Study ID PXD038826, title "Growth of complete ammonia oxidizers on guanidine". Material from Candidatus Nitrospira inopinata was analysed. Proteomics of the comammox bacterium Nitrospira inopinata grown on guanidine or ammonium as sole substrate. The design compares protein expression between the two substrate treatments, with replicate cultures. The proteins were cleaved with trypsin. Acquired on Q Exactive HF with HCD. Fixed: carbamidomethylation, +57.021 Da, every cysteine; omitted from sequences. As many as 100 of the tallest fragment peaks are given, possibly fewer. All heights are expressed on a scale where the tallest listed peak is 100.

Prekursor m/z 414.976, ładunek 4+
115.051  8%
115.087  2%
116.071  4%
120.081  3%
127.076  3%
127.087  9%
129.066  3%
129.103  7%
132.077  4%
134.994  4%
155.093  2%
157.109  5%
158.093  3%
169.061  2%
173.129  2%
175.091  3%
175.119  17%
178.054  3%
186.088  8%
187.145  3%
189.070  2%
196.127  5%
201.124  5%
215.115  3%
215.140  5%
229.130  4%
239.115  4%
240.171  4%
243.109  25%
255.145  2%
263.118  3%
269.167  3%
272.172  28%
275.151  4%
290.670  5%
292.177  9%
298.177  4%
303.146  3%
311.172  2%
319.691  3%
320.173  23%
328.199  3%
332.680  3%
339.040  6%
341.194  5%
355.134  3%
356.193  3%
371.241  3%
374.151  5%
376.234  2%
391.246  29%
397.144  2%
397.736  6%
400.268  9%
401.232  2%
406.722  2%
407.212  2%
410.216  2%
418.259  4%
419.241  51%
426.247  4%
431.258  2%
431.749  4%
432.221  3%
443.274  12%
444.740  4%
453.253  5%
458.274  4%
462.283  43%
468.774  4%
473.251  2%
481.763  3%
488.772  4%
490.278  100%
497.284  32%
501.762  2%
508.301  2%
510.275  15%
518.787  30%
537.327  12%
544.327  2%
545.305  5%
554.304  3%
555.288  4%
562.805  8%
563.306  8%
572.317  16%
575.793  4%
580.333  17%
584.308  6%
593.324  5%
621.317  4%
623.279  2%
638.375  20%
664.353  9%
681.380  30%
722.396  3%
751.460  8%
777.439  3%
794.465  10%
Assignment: RYVAMGGQITHK(+43.01)PR (fairly high, 90%)
Modifications: carbamylation on K12
Molecular formula: C71H117N25O19S
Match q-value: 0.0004
From protein: Putative Nitrite oxidoreductase, cytochrome c containing membrane subunit (NITINOP_3335, A0A0S4KV82)
Residues: 333-346
Taxon: Candidatus Nitrospira
Measured neutral mass: 1655.875 Da
Residues whose order the peaks leave open: R1-Y2, G6-Q8
Ion assignments: GG internal 115.051, y1-H2O 157.109, y1-NH3 158.093, y1 175.119, GQ internal 186.088, IT-CO internal 187.145, MG internal 189.070, IT internal 215.140, TH internal 239.115, GGQ internal 243.109, y2-NH3 255.145, y2 272.172, y4++ 290.670, a2 292.177, b2-NH3 303.146, b2 320.173, y5-NH3++ 332.680, y5++ 341.194, GGQI internal 356.193, MGGQ internal 374.151, a3 391.246, y6++ 397.736, b3-H2O 401.232, THK(+43.01) internal 410.216, b3 419.241, y3-NH3 426.247, y3 443.274, y7-NH3++ 453.253, a4 462.283, b4-NH3 473.251, y8-NH3++ 481.763, b4 490.278, y9-NH3++ 510.275, y9++ 518.787, y4-NH3 563.306, y10-NH3++ 575.793, y4 580.333, y10++ 584.308, a5 593.324, b5 621.317, y5-NH3 664.353, y5 681.380, y6-NH3 777.439, y6 794.465